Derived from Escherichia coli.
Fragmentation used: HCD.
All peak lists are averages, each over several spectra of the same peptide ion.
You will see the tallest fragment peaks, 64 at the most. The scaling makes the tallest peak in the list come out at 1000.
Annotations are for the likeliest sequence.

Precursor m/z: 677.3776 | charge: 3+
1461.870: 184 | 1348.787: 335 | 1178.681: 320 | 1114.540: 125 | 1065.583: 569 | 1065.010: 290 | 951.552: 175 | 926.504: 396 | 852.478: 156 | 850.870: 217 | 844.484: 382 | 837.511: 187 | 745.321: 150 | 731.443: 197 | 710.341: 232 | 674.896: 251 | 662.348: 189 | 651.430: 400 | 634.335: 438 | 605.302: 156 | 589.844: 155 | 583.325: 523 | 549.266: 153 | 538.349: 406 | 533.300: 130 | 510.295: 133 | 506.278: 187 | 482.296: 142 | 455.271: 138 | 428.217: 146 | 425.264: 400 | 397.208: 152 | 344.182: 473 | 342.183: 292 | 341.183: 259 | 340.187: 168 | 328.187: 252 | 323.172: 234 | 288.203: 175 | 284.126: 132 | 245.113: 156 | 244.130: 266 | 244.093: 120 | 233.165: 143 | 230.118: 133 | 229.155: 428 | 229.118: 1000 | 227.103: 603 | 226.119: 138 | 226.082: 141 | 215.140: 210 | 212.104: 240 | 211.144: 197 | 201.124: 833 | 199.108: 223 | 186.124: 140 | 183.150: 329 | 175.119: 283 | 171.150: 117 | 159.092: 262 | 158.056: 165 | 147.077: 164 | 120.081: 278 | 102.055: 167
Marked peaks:
| m/z | ion |
|---|---|
| 175.119 | y1 |
| 288.203 | y2 |
| 425.264 | y3 |
| 538.349 | y4 |
| 651.430 | y5 |
| 837.511 | y6 |
| 951.552 | y7 |
| 533.300 | y8++ |
| 1178.681 | y9 |
| 589.844 | y9++ |
| 1348.787 | y11 |
| 674.896 | y11++ |
| 1461.870 | y12 |
| 731.443 | y12++ |
| 844.484 | y14++ |
| 229.118 | b2 |
| 201.124 | a2 |
| 199.108 | int(PE-CO) |
| 212.104 | int(NP) |
| 226.082 | int(EN-H2O) |
| 227.103 | int(PE) |
| 244.093 | int(EN) |
| 340.187 | int(PEL) |
| 342.183 | int(INN) |
| 397.208 | int(PELG) |
| 510.295 | int(PELGL) |
| 102.055 | E immonium |
| 159.092 | W immonium |
| 230.118 | b2 M+1 |
Peptide candidates: {"VENPELGLINNWLLHIR": 0.99}
Explained intensity: 50% | Species: Escherichia coli